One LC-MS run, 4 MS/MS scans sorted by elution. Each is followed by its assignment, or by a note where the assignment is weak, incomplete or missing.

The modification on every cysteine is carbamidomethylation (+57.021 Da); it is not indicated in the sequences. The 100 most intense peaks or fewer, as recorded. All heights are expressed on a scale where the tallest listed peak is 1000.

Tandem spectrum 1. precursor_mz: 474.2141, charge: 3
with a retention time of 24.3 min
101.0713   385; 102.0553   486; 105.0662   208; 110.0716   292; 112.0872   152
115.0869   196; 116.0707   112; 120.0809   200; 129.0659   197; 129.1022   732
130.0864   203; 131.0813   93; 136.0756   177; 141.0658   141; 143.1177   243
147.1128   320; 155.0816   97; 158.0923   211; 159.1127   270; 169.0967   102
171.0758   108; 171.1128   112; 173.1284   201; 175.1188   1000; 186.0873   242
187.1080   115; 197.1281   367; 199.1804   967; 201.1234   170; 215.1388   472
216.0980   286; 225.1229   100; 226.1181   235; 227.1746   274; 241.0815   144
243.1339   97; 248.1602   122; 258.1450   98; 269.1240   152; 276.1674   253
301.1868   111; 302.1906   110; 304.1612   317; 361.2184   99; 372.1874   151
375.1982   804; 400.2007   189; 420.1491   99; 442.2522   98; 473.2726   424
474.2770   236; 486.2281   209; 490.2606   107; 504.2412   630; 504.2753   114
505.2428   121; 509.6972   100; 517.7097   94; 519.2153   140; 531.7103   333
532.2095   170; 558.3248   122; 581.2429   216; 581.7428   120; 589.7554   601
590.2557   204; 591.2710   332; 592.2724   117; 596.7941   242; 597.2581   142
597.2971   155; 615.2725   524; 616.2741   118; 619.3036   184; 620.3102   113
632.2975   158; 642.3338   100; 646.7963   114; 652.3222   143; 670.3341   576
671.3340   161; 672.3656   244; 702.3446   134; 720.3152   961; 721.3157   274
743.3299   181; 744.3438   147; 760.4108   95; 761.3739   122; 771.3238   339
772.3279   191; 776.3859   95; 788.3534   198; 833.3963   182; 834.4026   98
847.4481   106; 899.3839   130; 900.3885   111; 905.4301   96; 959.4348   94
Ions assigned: nothing assigned
Candidates, best first: none found

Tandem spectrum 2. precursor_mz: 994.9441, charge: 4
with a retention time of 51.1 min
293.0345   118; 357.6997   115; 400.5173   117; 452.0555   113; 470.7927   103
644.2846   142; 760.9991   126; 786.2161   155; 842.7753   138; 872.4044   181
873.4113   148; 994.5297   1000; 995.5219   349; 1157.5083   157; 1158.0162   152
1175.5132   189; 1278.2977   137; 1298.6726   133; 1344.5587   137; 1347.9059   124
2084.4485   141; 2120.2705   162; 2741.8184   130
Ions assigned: nothing assigned
Candidates, best first: unknown

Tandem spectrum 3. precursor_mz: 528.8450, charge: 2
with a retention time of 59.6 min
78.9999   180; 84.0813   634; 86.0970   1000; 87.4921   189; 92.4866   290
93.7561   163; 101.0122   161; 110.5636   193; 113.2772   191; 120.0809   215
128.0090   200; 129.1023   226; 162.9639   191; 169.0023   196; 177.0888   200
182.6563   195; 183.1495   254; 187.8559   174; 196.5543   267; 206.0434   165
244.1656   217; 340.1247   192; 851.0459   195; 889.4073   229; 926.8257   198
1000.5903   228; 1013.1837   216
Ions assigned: {"84.0813": "imm K-17", "86.0970": "imm L/I", "120.0809": "imm F", "129.1023": "y1-18", "244.1656": "y2"}
Candidates, best first:
- KPLIIFTPK (confidence 0.45)

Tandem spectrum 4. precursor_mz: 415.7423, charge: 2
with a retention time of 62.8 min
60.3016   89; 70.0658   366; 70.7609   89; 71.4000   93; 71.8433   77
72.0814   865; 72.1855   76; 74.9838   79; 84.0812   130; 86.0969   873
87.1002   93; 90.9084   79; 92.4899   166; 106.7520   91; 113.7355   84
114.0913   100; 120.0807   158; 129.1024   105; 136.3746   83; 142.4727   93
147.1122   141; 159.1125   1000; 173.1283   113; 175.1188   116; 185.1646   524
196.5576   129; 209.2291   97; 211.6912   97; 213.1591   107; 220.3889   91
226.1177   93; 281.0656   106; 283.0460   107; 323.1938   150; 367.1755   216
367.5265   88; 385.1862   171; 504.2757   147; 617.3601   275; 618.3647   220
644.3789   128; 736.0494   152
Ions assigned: nothing assigned
Candidates, best first: none found

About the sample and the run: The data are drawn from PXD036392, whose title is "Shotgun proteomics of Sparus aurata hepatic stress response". Species sampled: Sparus aurata. Sample details: material: liver; trial: overcrowding; time: 54 days. Proteins were subjected to digestion with trypsin. The instrument used was Q Exactive.